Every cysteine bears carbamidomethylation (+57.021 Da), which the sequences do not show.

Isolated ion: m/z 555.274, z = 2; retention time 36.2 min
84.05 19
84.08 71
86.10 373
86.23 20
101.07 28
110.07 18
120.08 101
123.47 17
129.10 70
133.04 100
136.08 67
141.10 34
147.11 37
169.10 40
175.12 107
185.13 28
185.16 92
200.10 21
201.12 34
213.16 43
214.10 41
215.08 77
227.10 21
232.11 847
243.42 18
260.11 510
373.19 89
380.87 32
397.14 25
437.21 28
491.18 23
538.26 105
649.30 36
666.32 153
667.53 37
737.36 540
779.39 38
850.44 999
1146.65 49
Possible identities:
- CVIAQSFER: 99%
Modifications: only the fixed ones; Intensity explained: 84%; Cleavages seen: 5 of 8; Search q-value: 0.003; Precursor neutral mass: 1108.533 Da
Fragment assignments: 84.05: imm E-H2O, 86.10: imm L/I, 101.07: imm Q, 120.08: imm F, 133.04: a1, 175.12: y1, 185.13: internal IA, 185.16: internal VI-CO, 200.10: internal AQ, 213.16: internal VI, 232.11: a2, 260.11: b2, 373.19: b3, 538.26: y4, 649.30: y5-NH3, 666.32: y5, 737.36: y6, 850.44: y7

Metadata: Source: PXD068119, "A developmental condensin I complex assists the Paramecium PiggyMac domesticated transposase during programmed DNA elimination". The biological material was derived from Paramecium tetraurelia. Enzyme: trypsin. Analysis was carried out on timsTOF Pro 2.